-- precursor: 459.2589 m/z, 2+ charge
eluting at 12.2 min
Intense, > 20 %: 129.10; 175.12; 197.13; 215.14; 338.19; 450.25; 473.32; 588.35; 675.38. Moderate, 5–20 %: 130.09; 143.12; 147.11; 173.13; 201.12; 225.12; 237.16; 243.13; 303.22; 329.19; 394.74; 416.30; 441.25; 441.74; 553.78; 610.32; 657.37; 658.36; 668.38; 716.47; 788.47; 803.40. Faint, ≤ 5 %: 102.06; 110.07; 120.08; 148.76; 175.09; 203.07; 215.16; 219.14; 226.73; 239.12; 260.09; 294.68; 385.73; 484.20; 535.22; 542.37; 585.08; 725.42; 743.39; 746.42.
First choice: ELSDGLKR (prob. 99%)
Calculated mass: 916.4978 Da | Error: +5.9 ppm | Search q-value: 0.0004 | Measured neutral mass: 916.503 Da
Annotation:
mz,ion
102.06,a1+
173.13,internal LS-CO
175.12,y1+
201.12,internal LS
203.07,internal SD
215.14,a2+
225.12,b2-H2O+
237.16,y4++
243.13,b2+
260.09,internal SDG
294.68,y5++
303.22,y2+
329.19,y6-H2O++
338.19,y6++
385.73,y7-H2O++
394.74,y7++
416.30,y3+
450.25,p-H2O++
473.32,y4+
484.20,b5-H2O+
588.35,y5+
657.37,y6-H2O+
658.36,y6-NH3+
675.38,y6+
743.39,b7+
788.47,y7+

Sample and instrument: Derived from Desulfofundulus sp. TPOSR. Experimental condition: strain: TPOSR (DSM 110707); genome: GCF_011393055.1; material: cells; treatment: lactate (20 mM) as electron donor; time: mid-exponential phase. The sample was digested using trypsin. The fragmentation method was HCD, and the measurements were made on Orbitrap Exploris 480.